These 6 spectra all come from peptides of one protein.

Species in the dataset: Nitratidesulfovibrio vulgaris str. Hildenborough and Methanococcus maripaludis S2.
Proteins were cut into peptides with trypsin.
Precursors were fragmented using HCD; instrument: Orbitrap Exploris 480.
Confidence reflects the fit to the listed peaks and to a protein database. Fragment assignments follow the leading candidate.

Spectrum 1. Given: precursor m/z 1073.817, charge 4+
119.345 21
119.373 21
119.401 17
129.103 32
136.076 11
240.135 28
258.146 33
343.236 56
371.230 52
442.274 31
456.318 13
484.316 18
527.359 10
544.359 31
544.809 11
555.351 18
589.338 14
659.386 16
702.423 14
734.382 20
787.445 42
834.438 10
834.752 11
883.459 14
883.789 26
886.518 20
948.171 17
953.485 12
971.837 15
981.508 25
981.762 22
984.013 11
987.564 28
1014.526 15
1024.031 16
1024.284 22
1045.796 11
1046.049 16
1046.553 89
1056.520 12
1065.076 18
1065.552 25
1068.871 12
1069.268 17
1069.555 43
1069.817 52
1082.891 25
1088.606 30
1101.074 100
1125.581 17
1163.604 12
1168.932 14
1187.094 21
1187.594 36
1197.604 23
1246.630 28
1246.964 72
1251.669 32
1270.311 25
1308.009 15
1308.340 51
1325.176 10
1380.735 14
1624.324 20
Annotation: 544.359 is y5+, 659.386 is y6+ +D, 787.445 is y7+ +Q, 886.518 is y8+ +V, 987.564 is y9+ +T, 1088.606 is y10+ +T, 544.809 is y10++, 1251.669 is y11+ +Y, 1380.735 is y12+ +E, 984.013 is y18++, 1101.074 is y20++ +PH, 734.382 is y20+++, 1187.094 is y22++ +GD, 834.438 is y23+++ +K, 883.459 is y24+++ +F, 1082.891 is y30+++, 1125.581 is y31+++ +K, 1197.604 is y33+++ +SE, 1246.630 is y34+++ +F, 1270.311 is y35+++ +A, 1308.009 is y36+++ +L, 258.146 is b3+ +LSG, 371.230 is b4+ +I, 484.316 is b5+ +L, 555.351 is b6+ +A, 702.423 is b7+ +F, 1046.553 is b20++, 1163.604 is b22++ +PH, 1014.526 is b29+++, 1068.871 is b30+++ +Y, 129.103 is y1-H2O+, 240.135 is b3-H2O+, 343.236 is a4+, 456.318 is a5+, 527.359 is a6+, 1069.555 is precursor-NH3++++, 136.076 is Imm-Y, 883.789 is y24+++ isotope, 1187.594 is y22++ isotope, 1246.964 is y34+++ isotope, 1308.340 is y36+++ isotope
ID: LSGILAFSEKPLVSSDFKGDPHSSIVEAEYTTVQDGRLAK
ID confidence: 99%
Other candidates: none

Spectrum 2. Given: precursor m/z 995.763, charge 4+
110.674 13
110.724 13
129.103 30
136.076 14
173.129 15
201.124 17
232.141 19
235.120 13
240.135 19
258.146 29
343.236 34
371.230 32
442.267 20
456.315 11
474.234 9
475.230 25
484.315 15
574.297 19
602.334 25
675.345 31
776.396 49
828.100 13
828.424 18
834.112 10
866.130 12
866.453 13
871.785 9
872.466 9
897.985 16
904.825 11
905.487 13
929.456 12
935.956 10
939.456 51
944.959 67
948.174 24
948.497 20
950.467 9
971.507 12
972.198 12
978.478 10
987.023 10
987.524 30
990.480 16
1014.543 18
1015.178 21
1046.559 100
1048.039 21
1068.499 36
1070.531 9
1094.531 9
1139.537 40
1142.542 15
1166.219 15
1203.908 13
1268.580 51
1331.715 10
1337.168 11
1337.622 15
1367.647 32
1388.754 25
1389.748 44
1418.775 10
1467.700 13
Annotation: 232.141 is y2+ +GR, 475.230 is y4+ +QD, 574.297 is y5+ +V, 675.345 is y6+ +T, 776.396 is y7+ +T, 939.456 is y8+ +Y, 1068.499 is y9+ +E, 1139.537 is y10+ +A, 1268.580 is y11+ +E, 1367.647 is y12+ +V, 944.959 is y17++, 1467.700 is y27++, 201.124 is b2+ +LS, 258.146 is b3+ +G, 371.230 is b4+ +I, 484.315 is b5+ +L, 1046.559 is b20++, 871.785 is b25+++, 904.825 is b26+++ +V, 971.507 is b28+++ +EA, 935.956 is y17-H2O++, 240.135 is b3-H2O+, 173.129 is a2+, 343.236 is a4+, 235.120 is int. PH, 136.076 is Imm-Y
ID: LSGILAFSEKPLVSSDFKGDPHSSIVEAEYTTVQDGR
ID confidence: 99%
Other candidates: none

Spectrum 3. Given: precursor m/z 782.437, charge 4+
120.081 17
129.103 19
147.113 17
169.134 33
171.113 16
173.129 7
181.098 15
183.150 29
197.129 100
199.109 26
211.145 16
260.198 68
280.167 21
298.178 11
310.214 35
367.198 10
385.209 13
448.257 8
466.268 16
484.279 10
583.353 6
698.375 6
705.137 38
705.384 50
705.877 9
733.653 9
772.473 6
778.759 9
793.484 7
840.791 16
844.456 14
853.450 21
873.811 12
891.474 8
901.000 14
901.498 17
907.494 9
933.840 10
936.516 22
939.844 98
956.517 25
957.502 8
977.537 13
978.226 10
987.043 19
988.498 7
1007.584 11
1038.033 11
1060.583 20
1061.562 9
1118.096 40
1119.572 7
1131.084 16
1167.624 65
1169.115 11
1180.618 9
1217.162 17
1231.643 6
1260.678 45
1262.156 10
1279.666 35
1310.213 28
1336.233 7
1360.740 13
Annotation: 147.113 is y1+ +K, 260.198 is y2+ +L, 772.473 is y7+, 844.456 is y15++, 901.000 is y16++ +I, 936.516 is y17++ +A, 987.043 is y18++ +T, 1060.583 is y19++ +F, 1118.096 is y20++ +D, 1167.624 is y21++ +V, 778.759 is y21+++, 1217.162 is y22++ +V, 1260.678 is y23++ +S, 840.791 is y23+++, 1310.213 is y24++ +V, 873.811 is y24+++, 1360.740 is y25++ +T, 907.494 is y25+++, 939.844 is y26+++ +P, 705.137 is y26++++, 977.537 is y27+++ +I, 197.129 is b2+ +VP, 310.214 is b3+ +I, 793.484 is b8+, 1007.584 is b10+ +VD, 956.517 is b27+++, 129.103 is y1-H2O+, 1169.115 is b22-H2O++, 169.134 is a2+, 171.113 is int. GL, 181.098 is int. PT-H2O, 183.150 is int. PI-CO, 199.109 is int. PT, 211.145 is int. PI, 280.167 is int. PTV-H2O, 298.178 is int. PTV, 385.209 is int. PTVS, 484.279 is int. PTVSV, 583.353 is int. PTVSVV, 120.081 is Imm-F, 705.384 is y26++++ isotope, 901.498 is y16++ isotope
ID: VPIPTVSVVDFTAILERDATTEGLRADLK
ID confidence: 99%
Other candidates: none

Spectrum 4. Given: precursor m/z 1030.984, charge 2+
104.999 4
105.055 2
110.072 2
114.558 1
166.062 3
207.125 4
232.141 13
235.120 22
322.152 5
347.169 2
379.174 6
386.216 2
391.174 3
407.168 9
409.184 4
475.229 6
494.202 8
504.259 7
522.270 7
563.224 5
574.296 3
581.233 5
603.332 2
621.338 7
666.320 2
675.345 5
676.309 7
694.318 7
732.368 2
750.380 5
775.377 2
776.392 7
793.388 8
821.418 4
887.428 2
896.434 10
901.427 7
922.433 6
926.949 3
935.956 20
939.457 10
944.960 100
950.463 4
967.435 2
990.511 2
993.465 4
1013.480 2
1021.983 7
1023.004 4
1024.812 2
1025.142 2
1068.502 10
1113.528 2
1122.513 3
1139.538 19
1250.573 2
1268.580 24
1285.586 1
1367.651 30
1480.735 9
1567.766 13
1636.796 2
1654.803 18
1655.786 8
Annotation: 232.141 is y2+ +GR, 347.169 is y3+ +D, 475.229 is y4+ +Q, 574.296 is y5+ +V, 675.345 is y6+ +T, 776.392 is y7+ +T, 939.457 is y8+ +Y, 1068.502 is y9+ +E, 1139.538 is y10+ +A, 1268.580 is y11+ +E, 1367.651 is y12+ +V, 1480.735 is y13+ +I, 1567.766 is y14+ +S, 1654.803 is y15+ +S, 896.434 is y16++ +H, 944.960 is y17++ +P, 407.168 is b4+, 494.202 is b5+ +S, 581.233 is b6+ +S, 694.318 is b7+ +I, 793.388 is b8+ +V, 922.433 is b9+ +E, 993.465 is b10+ +A, 1122.513 is b11+ +E, 1285.586 is b12+ +Y, 1250.573 is y11-H2O+, 1636.796 is y15-H2O+, 887.428 is y16-H2O++, 935.956 is y17-H2O++, 563.224 is b6-H2O+, 676.309 is b7-H2O+, 775.377 is b8-H2O+, 379.174 is a4+, 666.320 is a7+, 1021.983 is precursor-H2O++, 207.125 is int. PH-CO, 235.120 is int. PH, 322.152 is int. PHS, 409.184 is int. PHSS, 522.270 is int. PHSSI, 621.338 is int. PHSSIV, 110.072 is Imm-H
ID: GDPHSSIVEAEYTTVQDGR
ID confidence: 99%
Other candidates: none

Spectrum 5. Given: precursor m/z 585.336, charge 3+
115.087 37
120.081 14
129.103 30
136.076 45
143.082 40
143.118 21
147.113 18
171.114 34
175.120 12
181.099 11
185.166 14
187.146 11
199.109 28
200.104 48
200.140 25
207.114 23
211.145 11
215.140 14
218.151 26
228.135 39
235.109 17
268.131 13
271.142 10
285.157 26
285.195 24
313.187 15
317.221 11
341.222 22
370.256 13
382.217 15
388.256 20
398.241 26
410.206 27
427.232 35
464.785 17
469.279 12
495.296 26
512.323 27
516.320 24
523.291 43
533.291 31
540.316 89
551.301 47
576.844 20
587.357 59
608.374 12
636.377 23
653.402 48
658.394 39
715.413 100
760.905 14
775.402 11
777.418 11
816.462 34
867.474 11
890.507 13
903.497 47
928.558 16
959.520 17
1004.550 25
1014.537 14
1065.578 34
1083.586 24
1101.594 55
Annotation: 147.113 is y1+ +K, 218.151 is y2+ +A, 317.221 is y3+ +V, 388.256 is y4+ +A, 516.320 is y5+ +Q, 587.357 is y6+ +A, 658.394 is y7+ +A, 715.413 is y8+ +G, 816.462 is y9+ +T, 903.497 is y10+ +S, 1004.550 is y11+ +T, 1101.594 is y12+ +P, 551.301 is y12++, 143.082 is b2+ +AA, 200.104 is b3+ +G, 313.187 is b4+ +L, 427.232 is b5+ +N, 540.316 is b6+ +I, 653.402 is b7+ +I, 129.103 is y1-H2O+, 200.140 is y2-H2O+, 1083.586 is y12-H2O+, 410.206 is b5-NH3+, 523.291 is b6-NH3+, 636.377 is b7-NH3+, 115.087 is a2+, 285.195 is a4+, 512.323 is a6+, 143.118 is int. GL-CO, 171.114 is int. GL, 181.099 is int. PT-H2O, 199.109 is int. PT, 211.145 is int. IP, 228.135 is int. LN, 271.142 is int. AAQ, 285.157 is int. GLN, 341.222 is int. LNI, 398.241 is int. GLNI
ID: AAGLNIIPTSTGAAQAVAK
ID confidence: 99%
Other candidates: none

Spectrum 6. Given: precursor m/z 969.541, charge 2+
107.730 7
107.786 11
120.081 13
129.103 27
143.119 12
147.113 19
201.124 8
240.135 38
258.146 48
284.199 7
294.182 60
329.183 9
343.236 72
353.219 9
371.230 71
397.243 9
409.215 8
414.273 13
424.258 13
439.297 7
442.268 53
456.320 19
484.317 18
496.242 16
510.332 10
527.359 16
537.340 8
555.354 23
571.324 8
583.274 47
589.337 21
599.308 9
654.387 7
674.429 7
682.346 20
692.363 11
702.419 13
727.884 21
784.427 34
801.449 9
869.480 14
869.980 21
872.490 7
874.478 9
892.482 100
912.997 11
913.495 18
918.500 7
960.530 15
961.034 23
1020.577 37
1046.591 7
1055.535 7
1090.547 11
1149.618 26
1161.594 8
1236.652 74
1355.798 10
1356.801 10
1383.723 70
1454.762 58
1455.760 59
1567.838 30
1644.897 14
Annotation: 147.113 is y1+ +K, 294.182 is y2+ +F, 409.215 is y3+ +D, 496.242 is y4+ +S, 583.274 is y5+ +S, 682.346 is y6+ +V, 892.482 is y8+ +PL, 1020.577 is y9+ +K, 1149.618 is y10+ +E, 1236.652 is y11+ +S, 1383.723 is y12+ +F, 692.363 is y12++, 1454.762 is y13+ +A, 727.884 is y13++, 1567.838 is y14+ +L, 784.427 is y14++, 869.480 is y16++ +GI, 912.997 is y17++ +S, 201.124 is b2+ +LS, 258.146 is b3+ +G, 371.230 is b4+ +I, 484.317 is b5+ +L, 555.354 is b6+ +A, 702.419 is b7+ +F, 918.500 is b9+ +SE, 1046.591 is b10+ +K, 1355.798 is b13+ +PLV, 1644.897 is b16+ +SSD, 129.103 is y1-H2O+, 874.478 is y8-H2O+, 240.135 is b3-H2O+, 353.219 is b4-H2O+, 537.340 is b6-H2O+, 343.236 is a4+, 456.320 is a5+, 527.359 is a6+, 674.429 is a7+, 960.530 is precursor-H2O++, 961.034 is precursor-NH3++, 284.199 is int. GIL, 599.308 is int. PLVSSD, 120.081 is Imm-F, 869.980 is y16++ isotope, 913.495 is y17++ isotope, 1356.801 is b13+ isotope, 1455.760 is y13+ isotope
ID: LSGILAFSEKPLVSSDFK
ID confidence: 99%
Other candidates: none

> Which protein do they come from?
Glyceraldehyde-3-phosphate dehydrogenase (gap-1, Q72EL3, Nitratidesulfovibrio vulgaris).

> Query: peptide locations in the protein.
AAGLNIIPTSTGAAQAVAK (203-221), VPIPTVSVVDFTAILERDATTEGLRADLK (237-265), LSGILAFSEKPLVSSDFK (272-289), LSGILAFSEKPLVSSDFKGDPHSSIVEAEYTTVQDGR (272-308), LSGILAFSEKPLVSSDFKGDPHSSIVEAEYTTVQDGRLAK (272-311), GDPHSSIVEAEYTTVQDGR (290-308).

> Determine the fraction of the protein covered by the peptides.
The peptides include 88 of the 338 residues of the protein (26%).